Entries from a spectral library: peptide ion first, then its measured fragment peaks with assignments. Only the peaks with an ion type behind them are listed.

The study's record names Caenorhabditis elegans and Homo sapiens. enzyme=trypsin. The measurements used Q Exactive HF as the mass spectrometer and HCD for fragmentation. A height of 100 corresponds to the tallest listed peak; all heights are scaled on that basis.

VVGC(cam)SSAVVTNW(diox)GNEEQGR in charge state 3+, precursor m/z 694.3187
158.093, int 8 "y1-NH3"
159.092, int 16 "immonium W"
171.113, int 11 "internal AV"
171.150, int 42 "a2"
173.129, int 10 "internal VT-CO"
175.119, int 26 "y1"
183.113, int 10 "internal VT-H2O"
199.144, int 25 "b2"
201.124, int 20 "internal VT"
216.098, int 17 "internal TN"
232.141, int 18 "y2"
301.115, int 13 "internal GNE"
360.200, int 26 "y3"
489.245, int 24 "y4"
618.283, int 15 "y5"
661.297, int 26 "b7"
732.333, int 12 "y6"
760.365, int 18 "b8"
789.348, int 100 "y7"
989.398, int 12 "y8-H2O"
1007.427, int 12 "y8"
1222.532, int 8 "y10"
Estimated probability: 90%

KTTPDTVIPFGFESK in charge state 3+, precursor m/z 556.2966
120.081, int 100 "immonium F"
129.103, int 41 "y1-H2O"
130.087, int 21 "y1-NH3"
147.113, int 29 "y1"
173.128, int 12 "internal TV-CO"
183.112, int 12 "internal TV-H2O"
201.123, int 23 "internal TV"
213.087, int 13 "internal PD"
217.135, int 37 "internal PF-CO"
234.146, int 26 "y2"
245.129, int 17 "internal PF"
302.149, int 14 "internal PFG"
314.134, int 13 "internal TPD"
406.203, int 31 "y7 2+"
413.205, int 12 "internal PDTV"
567.279, int 29 "y5"
578.261, int 13 "internal PFGFE"
626.315, int 18 "b6-H2O"
644.325, int 25 "b6"
714.346, int 27 "y6"
719.369, int 27 "y13 2+"
719.869, int 43 "y13 2+ isotope"
725.384, int 17 "b7-H2O"
743.395, int 34 "b7"
811.400, int 69 "y7"
Estimated probability: 99%

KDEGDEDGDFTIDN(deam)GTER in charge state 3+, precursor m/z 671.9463
158.093, int 12 "y1-NH3"
159.077, int 10 "internal GT"
175.119, int 57 "y1"
187.144, int 37 "internal TI-CO"
215.139, int 12 "internal TI"
221.128, int 48 "internal FT-CO"
227.103, int 9 "b2-NH3"
249.125, int 16 "internal FT"
462.231, int 50 "y4"
545.222, int 12 "b5"
577.258, int 67 "y5"
674.266, int 16 "b6"
692.284, int 100 "y6"
789.295, int 13 "b7"
805.374, int 36 "y7"
906.409, int 14 "y8"
961.338, int 48 "b9"
1191.442, int 18 "b11-H2O"
1209.448, int 14 "b11"
Estimated probability: 99%